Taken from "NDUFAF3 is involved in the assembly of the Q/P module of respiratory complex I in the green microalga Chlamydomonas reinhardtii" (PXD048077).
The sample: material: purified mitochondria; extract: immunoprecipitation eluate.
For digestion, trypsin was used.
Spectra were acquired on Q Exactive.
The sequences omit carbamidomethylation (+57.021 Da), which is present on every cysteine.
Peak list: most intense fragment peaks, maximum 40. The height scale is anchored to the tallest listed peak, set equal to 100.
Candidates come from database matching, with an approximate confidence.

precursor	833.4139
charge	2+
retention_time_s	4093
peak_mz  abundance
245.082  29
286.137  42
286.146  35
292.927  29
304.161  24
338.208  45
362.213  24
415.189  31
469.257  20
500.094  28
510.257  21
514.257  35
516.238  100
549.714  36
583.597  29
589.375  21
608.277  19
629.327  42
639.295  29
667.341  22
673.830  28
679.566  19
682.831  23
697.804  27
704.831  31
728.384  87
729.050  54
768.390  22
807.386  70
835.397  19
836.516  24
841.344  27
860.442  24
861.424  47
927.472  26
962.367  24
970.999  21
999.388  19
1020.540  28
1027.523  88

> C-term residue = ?
R, that is, arginine.

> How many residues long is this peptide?
It has 15 residues.

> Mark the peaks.
286.137 is int. LGD; 286.146 is y2-H2O; 304.161 is y2; 338.208 is b3; 510.257 is b5; 514.257 is y9++; 516.238 is y4; 629.327 is y5; 639.295 is b6; 728.384 is y6; 807.386 is b8; 1027.523 is y9

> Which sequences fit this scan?
1) (-17.03)-QILGDEPAMVLPDER: 0.99